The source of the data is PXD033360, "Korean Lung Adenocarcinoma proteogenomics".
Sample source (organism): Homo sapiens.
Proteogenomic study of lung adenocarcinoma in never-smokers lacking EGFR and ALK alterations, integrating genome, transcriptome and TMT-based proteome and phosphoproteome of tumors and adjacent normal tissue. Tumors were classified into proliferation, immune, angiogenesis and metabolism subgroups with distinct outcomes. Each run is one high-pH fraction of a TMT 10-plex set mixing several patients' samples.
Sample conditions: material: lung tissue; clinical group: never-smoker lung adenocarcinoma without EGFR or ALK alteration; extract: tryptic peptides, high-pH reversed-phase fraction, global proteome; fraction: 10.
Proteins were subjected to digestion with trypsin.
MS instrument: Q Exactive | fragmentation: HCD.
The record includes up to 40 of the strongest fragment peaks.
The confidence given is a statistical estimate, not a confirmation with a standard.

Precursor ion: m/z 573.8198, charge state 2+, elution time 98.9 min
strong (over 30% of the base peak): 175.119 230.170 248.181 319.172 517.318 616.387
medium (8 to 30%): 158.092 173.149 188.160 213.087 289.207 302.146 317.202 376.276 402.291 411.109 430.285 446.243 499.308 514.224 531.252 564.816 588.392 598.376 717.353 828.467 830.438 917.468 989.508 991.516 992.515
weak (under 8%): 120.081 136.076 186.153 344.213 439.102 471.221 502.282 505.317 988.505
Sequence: [TMT6plex]-SLSVPDSGR, 99%
Formula: C45[13C]4H84N13[15N]O17
Error: +0.6 ppm
Bonds covered: 6 of 8
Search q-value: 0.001
Protein match: GRB10-interacting GYF protein 1 (GIGYF1, O75420)
Position in protein: 636-644
Observed mass: 1145.625 Da
Residues the ladder does not order: P5-D6, S7-G8
Matched peaks: 158.092 (y_1-NH3), 175.119 (y_1), 213.087 (internal-PD), 230.170 (cleaved tag), 289.207 (a_1), 302.146 (y_3-NH3), 317.202 (b_1), 319.172 (y_3), 402.291 (a_2), 430.285 (b_2), 499.308 (b_3-H2O), 514.224 (y_5-NH3), 517.318 (b_3), 531.252 (y_5), 564.816 (parent-H2O++), 588.392 (a_4), 598.376 (b_4-H2O), 616.387 (b_4), 717.353 (y_7), 828.467 (b_6), 830.438 (y_8)